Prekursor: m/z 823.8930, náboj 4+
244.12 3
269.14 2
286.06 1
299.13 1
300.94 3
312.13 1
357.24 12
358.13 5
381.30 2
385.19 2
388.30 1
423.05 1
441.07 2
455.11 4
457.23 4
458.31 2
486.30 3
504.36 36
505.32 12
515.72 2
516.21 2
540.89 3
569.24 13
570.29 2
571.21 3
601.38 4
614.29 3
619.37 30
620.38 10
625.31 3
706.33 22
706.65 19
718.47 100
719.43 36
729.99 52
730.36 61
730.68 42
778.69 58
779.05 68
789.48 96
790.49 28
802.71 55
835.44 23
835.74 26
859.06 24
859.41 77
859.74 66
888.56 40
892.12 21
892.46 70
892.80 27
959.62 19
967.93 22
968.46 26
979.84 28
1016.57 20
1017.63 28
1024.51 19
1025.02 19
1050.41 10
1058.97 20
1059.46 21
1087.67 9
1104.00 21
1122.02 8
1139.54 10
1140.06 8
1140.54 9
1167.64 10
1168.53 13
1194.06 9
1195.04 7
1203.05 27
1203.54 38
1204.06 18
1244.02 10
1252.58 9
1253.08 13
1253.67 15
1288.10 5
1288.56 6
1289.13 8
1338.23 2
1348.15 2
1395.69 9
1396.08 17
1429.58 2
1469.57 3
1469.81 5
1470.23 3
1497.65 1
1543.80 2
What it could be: {"DQGPGSESSYAPHFMDDLLSAAGAVAVDFPLK": "99%"}
Theoretical neutral mass: 3291.5394 Da | Precursor mass error: +1.1 ppm | Intensity explained: 38% | Backbone bonds with an ion: 15 of 31 | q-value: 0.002 | Observed mass: 3291.543 Da | Residues whose order the peaks leave open: D1-Q2, G3-G5, S6-P12, H13-F14, M15-L18, S20-A21, P30-K32
Peak annotations:
718.47 → y(6)
789.48 → y(7)
730.68 → b(14)++
888.56 → y(8)
719.43 → y(6) isotope
504.36 → y(4)
619.37 → y(5)
790.49 → y(7) isotope
1203.05 → b(24)++
967.93 → b(18)++
1058.97 → b(20)-H2O++ or y(20)++
1016.57 → y(10)
706.65 → y(20)+++
1024.51 → b(19)++
959.62 → y(9)
357.24 → y(3)
505.32 → y(4) isotope
1167.64 → b(23)++
620.38 → y(5) isotope
1087.67 → y(11)
1194.06 → b(24)-H2O++
1252.58 → b(25)++
1288.56 → b(26)++
601.38 → y(5)-H2O
455.11 → b(5)
486.30 → y(4)-H2O
244.12 → b(2)

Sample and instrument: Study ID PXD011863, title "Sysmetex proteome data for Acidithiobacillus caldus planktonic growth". The sample under study is from Acidithiobacillus caldus. Sample conditions: material: planktonic cells. Protease: trypsin. These spectra were measured on LTQ Orbitrap Elite. Fragment tolerance: 0.5 m/z.